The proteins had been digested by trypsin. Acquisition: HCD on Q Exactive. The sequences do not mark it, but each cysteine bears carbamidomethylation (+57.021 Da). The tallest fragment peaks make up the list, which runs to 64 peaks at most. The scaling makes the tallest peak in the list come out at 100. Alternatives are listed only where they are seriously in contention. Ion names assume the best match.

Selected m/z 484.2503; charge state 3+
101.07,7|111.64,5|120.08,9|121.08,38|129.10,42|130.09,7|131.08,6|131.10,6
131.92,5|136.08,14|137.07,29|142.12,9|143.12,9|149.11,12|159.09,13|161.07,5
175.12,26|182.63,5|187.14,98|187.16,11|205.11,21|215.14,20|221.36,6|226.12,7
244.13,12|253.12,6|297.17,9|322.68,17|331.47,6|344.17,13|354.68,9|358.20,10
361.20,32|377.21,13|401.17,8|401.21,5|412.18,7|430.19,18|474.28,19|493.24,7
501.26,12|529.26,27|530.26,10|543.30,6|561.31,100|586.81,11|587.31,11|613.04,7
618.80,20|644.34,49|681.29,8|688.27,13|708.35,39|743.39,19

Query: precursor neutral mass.
The m/z less the proton mass (1.00728), all multiplied by 3, is 1449.729 Da.

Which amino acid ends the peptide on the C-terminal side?
Arginine, written R.

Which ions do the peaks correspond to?
175.12,y1 +R
361.20,y2 +W
474.28,y3 +L
561.31,y4 +S
708.35,y5 +M[Oxidation]
354.68,y5++
618.80,y10++
215.14,b2 +TI
587.31,b5 +KDE
743.39,b7 +GV
344.17,y2-NH3
543.30,y4-H2O
322.68,y5-CH4SO++
586.81,y10-CH4SO++
187.14,a2
244.13,KD internal
401.17,DEGV internal
430.19,KDEG internal
159.09,W immonium

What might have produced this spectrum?
- TIKDEGVM[Oxidation]SLWR: confident, 99%

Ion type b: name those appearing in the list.
b2, b5 and b7.

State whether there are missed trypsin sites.
The sequence shows 1: after K3.

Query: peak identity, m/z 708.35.
Ion y5 is the peak at m/z 708.35: the last 5 residues (MSLWR), charge 1+.

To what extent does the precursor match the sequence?
The calculated m/z is 484.2501, so the error is +0.3 ppm.